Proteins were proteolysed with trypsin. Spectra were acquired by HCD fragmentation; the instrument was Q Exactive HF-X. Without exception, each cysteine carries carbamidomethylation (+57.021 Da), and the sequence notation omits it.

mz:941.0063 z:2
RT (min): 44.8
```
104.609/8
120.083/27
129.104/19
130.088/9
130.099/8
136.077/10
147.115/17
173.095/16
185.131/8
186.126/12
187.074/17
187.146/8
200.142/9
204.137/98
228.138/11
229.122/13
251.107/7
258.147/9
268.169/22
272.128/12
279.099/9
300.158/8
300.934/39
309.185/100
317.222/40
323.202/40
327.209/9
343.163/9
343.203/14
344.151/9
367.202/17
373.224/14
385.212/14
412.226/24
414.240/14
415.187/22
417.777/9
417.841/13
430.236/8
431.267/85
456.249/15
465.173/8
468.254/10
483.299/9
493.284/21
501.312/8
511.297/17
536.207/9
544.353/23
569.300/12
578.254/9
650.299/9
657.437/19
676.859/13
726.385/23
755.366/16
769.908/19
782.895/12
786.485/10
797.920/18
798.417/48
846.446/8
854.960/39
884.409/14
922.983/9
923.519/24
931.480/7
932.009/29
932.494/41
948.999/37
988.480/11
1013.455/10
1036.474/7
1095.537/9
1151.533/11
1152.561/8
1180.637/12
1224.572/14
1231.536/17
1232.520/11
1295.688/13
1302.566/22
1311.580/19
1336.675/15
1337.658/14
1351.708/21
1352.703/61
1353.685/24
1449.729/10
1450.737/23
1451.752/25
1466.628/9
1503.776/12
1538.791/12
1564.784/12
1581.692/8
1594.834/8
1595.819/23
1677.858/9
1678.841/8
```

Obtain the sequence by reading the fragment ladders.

Precursor (2+) at m/z 941.0063: neutral mass 1879.998 Da.

Stepping through the y ions from the C-terminus, beginning from water plus a proton (19.018):
y1 147.115: +128.097 = K
y2 204.137: +57.022 = G
y3 317.222: +113.085 = L/I
y4 431.267: +114.045 = N
y5 544.353: +113.086 = L/I
y6 657.437: +113.084 = L/I
y7 786.485: +129.048 = E
y 1180.637: +394.152 = an unresolved gap
y 1352.703: +172.066 = perhaps A + T, or D + G (order unknown)
y 1451.752: +99.049 = V
y 1538.791: +87.039 = S
y 1595.819: +57.028 = G
Remainder from the last y ion to MH+: 285.19 = an unresolved gap

Starting from a proton (1.007), the b series reads from the N-terminus:
b2 173.095: +172.088 = perhaps A + T (order unknown)
b4 343.203: +170.108 = perhaps A + V, or G + L/I (order unknown)
b5 430.236: +87.033 = S
b 1224.572: +794.336 = an unresolved gap
b 1337.658: +113.086 = L/I
b 1450.737: +113.079 = L/I
b 1564.784: +114.047 = N
b 1677.858: +113.074 = L/I
Difference between MH+ less water and the last b ion: 185.14 = an unresolved gap

Given the precursor mass, the b ion at 173.095 and the y ion at 1595.819 break bonds that are 113.10 apart: L/I

These singly charged ions give only part of the sequence: {172.088}LGSV{172.066}{394.152}ELLNLGK. L = Leu or Ile.

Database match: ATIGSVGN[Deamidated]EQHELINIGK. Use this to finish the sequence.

172.088: AT, 172.085 by calculation
172.066: GN[Deamidated], 172.048 by calculation
394.152: EQH, 394.160 by calculation
Total: 1879.964 Da calculated, 1879.998 Da from the precursor.

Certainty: 98%
Fragment matches: y1 = 147.115, y2 = 204.137, y3 = 317.222, y4 = 431.267, y5 = 544.353, y6 = 657.437, y7 = 786.485, y10 = 1180.637, y11 = 1295.688, y12 = 1352.703, y12^2 = 676.859, y13 = 1451.752, y13^2 = 726.385, y14 = 1538.791, y14^2 = 769.908, y15 = 1595.819, y15^2 = 798.417, y16^2 = 854.960, b2 = 173.095, b4 = 343.203, b5 = 430.236, b11 = 1095.537, b12 = 1224.572, b13 = 1337.658, b14 = 1450.737, b15 = 1564.784, b15^2 = 782.895, b16 = 1677.858, y1-H2O = 129.104, y1-NH3 = 130.088, y2-H2O = 186.126, y4-NH3 = 414.240, y16-NH3^2 = 846.446, b3-H2O = 268.169, b5-H2O = 412.226, b6-H2O = 511.297, precursor-H2O^2 = 932.009, precursor-NH3^2 = 932.494, internal IN-CO = 200.142, internal IN = 228.138, internal IGS = 258.147, internal VGN[Deamidated] = 272.128, internal HELI = 493.284